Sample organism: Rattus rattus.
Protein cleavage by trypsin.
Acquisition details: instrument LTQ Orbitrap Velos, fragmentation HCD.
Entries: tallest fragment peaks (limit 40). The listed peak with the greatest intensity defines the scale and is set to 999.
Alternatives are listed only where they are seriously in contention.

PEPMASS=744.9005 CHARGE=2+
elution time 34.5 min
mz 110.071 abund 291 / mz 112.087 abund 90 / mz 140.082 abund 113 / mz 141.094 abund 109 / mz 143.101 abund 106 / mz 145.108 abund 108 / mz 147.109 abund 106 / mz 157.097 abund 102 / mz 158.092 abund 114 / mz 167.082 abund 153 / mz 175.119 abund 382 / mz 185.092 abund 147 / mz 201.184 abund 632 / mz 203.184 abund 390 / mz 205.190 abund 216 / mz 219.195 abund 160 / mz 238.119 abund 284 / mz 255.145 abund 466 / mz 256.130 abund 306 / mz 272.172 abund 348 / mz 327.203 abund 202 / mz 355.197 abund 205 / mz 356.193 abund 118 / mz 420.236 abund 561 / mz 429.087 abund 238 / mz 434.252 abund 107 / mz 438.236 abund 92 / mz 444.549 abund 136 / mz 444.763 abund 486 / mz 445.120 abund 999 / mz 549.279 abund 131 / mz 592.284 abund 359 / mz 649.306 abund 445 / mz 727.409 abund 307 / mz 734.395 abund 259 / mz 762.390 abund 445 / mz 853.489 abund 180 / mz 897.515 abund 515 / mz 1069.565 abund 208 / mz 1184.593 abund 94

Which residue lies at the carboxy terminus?
Arginine, i.e. R.

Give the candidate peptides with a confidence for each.
[+304.2054]-N[+0.9840]GDGLPSAVTPR [almost certain, 99%]

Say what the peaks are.
  420.236 b1
  897.515 y9
  255.145 y2-NH3
  762.390 b5
  649.306 b4
  175.119 y1
  592.284 b3
  272.172 y2
  727.409 y7
  256.130 int(PSA)
  238.119 int(PSA-H2O)
  734.395 a5
  1069.565 y11
  355.197 int(GLPS)
  167.082 int(PS-H2O)
  185.092 int(PS)
  356.193 y3-NH3
  158.092 y1-NH3
  157.097 int(PS-CO)
  112.087 imm(R-NH3)

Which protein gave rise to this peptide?
Nucleoporin NUP188 (Nup188, F1LRC6, Rattus norvegicus), residues 1507 to 1518.

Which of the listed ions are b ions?
b1, b3, b4 and b5.

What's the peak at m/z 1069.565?
It is y11 at m/z 1069.565: the last 11 residues (GDGLPSAVTPR), charge 1+.

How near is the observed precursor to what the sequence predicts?
Error in ppm: -1.5 (calculated m/z 744.9016).